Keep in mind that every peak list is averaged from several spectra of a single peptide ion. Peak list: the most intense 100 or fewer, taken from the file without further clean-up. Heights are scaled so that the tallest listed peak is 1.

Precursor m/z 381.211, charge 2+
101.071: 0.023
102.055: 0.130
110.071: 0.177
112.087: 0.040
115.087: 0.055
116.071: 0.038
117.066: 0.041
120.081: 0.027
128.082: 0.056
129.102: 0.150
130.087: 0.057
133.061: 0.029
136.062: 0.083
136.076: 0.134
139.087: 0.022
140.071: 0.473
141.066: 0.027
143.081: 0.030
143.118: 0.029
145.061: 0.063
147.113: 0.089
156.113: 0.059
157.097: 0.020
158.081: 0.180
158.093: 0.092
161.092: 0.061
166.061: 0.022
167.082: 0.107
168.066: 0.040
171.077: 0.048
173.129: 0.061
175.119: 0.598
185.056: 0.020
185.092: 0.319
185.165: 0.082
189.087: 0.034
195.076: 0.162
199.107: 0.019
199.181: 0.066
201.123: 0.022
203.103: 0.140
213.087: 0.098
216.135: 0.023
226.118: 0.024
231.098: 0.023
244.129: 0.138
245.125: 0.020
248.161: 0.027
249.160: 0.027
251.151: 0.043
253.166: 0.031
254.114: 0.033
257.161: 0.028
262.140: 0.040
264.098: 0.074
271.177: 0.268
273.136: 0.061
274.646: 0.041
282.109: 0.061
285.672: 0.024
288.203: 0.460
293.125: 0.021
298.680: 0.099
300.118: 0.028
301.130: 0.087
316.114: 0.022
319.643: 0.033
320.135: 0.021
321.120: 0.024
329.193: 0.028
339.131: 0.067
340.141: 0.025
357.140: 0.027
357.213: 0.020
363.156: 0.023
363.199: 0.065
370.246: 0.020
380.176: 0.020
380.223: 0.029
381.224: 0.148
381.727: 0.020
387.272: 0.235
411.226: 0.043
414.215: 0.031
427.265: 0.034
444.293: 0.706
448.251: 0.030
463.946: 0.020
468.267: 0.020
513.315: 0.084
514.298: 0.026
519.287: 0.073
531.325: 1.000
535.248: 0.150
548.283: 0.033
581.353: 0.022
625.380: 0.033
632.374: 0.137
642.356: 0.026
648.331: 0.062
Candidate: ETSGVIR (very high, 99%)
Modified residues: none
Formula: C31H56N10O12
Intensity explained: 53%
From protein: Quinoprotein glucose dehydrogenase (gcd, P15877)
Ions assigned: 531.325 = y5, 444.293 = y4, 175.119 = y1, 288.203 = y2, 271.177 = y2-17, 387.272 = y3, 129.102 = internal GV-28, 203.103 = a2, 244.129 = internal SGV, 632.374 = y6, 102.055 = a1, 213.087 = b2-18, 158.093 = y1-17, 513.315 = y5-18, 145.061 = internal SG, 161.092 = internal TS-28, 171.077 = internal TS-18, 117.066 = internal SG-28, 112.087 = imm R-17, 189.087 = internal TS, 427.265 = y4-17, 300.118 = b3-18, 257.161 = y5-18^2, 357.140 = b4-18, 514.298 = y5-17, 226.118 = internal SGV-18, 231.098 = b2, 157.097 = internal GV, 357.213 = internal SGVI, 370.246 = y3-17

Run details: The sample comes from Escherichia coli. Fragmentation type: HCD.